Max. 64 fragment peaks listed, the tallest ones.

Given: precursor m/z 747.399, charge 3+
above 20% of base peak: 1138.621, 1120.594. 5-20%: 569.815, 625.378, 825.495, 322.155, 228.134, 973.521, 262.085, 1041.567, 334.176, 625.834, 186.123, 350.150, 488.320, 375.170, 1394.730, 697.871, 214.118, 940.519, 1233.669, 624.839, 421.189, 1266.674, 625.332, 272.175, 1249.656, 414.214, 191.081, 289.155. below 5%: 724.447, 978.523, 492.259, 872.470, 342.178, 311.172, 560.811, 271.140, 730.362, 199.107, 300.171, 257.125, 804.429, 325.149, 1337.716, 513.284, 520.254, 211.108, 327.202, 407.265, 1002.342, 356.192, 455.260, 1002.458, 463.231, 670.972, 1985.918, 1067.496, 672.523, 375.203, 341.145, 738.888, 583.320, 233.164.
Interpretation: VAYWLNVGAQPTDTVHSLIR
ID confidence: secure, 99%
Calculated monoisotopic mass: 2239.1750 Da; Intensity explained: 77%; Backbone bonds with an ion: 13 of 19; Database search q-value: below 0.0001; Protein match: Small ribosomal subunit protein bS16 (rpsP, Q8KD88); Position in protein: 55-74; Organism: Chlorobaculum tepidum; Order not shown by the fragments: V1-Y3, N6-V7, S17-R20
Labelled peaks:
1138.62: y10
1120.59: precursor^2+
569.82: y10^2+
625.38: y5
825.50: y7
322.16: int. YW-CO
228.13: int. LN
1041.57: y9
334.18: b3
186.12: int. NV-CO
350.15: int. YW
488.32: y4
1394.73: y13
697.87: y13^2+
214.12: int. NV
940.52: y8
624.84: y11-H2O^2+
421.19: int. AYW
1266.67: y11
625.33: y11-NH3^2+
272.18: int. WL-CO
1249.66: y11-NH3
414.21: int. WLN
724.45: y6
492.26: a4
342.18: int. NVGA
560.81: y10-H2O^2+
271.14: int. NVG
730.36: b6-NH3
199.11: int. PT
300.17: int. WL
257.13: int. GAQ
804.43: y15^2+
1337.72: y12
513.28: int. WLNV
520.25: b4
327.20: int. LNV
356.19: int. VGAQ
463.23: int. YWL
738.89: y14-NH3^2+

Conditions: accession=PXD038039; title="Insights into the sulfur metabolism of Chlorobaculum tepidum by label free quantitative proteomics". Material from Chlorobaculum tepidum TLS was analysed. Conditions of this sample: material: whole cell lysate; time: 40 hours post incubation. Digestion was done with trypsin. Fragmented by HCD.